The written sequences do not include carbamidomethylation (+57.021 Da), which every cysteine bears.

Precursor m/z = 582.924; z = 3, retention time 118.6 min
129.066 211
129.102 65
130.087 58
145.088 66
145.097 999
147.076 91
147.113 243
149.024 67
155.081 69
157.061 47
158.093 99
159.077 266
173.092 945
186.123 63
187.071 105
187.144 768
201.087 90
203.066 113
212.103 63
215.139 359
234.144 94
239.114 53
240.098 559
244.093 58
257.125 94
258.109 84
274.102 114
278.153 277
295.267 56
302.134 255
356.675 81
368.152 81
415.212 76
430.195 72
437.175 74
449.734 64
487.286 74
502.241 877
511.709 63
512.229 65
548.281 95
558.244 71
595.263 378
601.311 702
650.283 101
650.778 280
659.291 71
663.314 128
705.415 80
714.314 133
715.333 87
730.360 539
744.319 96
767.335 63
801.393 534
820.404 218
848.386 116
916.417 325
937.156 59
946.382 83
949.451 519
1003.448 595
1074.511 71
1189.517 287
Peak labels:
147.113  y1 +K
278.153  y2 +M
415.212  y3 +H
502.241  y4 +S
601.311  y5 +V
730.360  y6 +E
801.393  y7 +A
916.417  y8 +D
1003.448  y9 +S
1189.517  y11 +N(deam)A
595.263  y11^2
659.291  y12^2 +Q
173.092  b2 +TA
302.134  b3 +E
430.195  b4 +Q
558.244  b5 +Q
744.319  b7 +N(deam)A
946.382  b9 +SD
129.102  y1-18
130.087  y1-17
356.675  y6-18^2
650.283  y12-18^2
650.778  y12-17^2
714.314  y13-18^2
155.081  b2-18
145.097  a2
159.077  internal-AS
187.071  internal-N(deam)A
201.087  internal-AE
203.066  internal-SD
240.098  internal-EQ-18
244.093  internal-QN(deam)
257.125  internal-QQ
258.109  internal-EQ
274.102  internal-N(deam)AS
ID: TAEQQN(deam)ASDAEVSHMK
Posterior probability: 95%
Monoisotopic mass: 1745.7526 Da | Intensity explained: 71% | Bonds covered: 13 of 15 | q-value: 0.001 | Neutral mass: 1745.750 Da

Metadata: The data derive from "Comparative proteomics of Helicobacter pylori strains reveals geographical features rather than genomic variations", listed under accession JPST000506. Sample details: organism: Helicobacter pylori. Protease used: trypsin.